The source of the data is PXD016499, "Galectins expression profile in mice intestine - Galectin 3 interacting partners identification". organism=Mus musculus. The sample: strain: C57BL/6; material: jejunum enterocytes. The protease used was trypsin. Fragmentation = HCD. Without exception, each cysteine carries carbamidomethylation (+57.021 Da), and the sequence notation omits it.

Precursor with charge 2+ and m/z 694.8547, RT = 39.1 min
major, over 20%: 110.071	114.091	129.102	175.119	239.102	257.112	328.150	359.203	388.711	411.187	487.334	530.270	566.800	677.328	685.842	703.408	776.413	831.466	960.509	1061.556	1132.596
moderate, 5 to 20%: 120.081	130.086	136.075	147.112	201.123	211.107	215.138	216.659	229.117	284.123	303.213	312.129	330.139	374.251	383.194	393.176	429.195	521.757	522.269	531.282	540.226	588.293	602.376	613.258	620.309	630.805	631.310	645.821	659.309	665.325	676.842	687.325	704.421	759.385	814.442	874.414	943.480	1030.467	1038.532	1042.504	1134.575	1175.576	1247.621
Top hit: (ac)-VDATEQTDLAKR
Probability correct: 90%
Modified residues: acetylation on the N-terminus; Calculated monoisotopic mass: 1387.6943 Da; Error: +0.4 ppm; Matched intensity: 53%; Protein: Protein disulfide-isomerase A4 (Pdia4, P08003); Residues: 228-239; Taxon: Mus musculus; Residues the ladder does not order: T7-D8
Peak identities: b2 = 257.112; precursor-H2O++ = 685.842; y1 = 175.119; y8 = 960.509; b3 = 328.150; y7 = 831.466; a1 = 114.091; y6 = 703.408; y9 = 1061.556; y10 = 1132.596; y10++ = 566.800; y4 = 487.334; b2-H2O = 239.102; b4-H2O = 411.187; y9++ = 531.282; b4 = 429.195; y11 = 1247.621; a2 = 229.117; b5-H2O = 540.226; y3 = 374.251; y7-NH3 = 814.442; y2 = 303.213; y8-NH3 = 943.480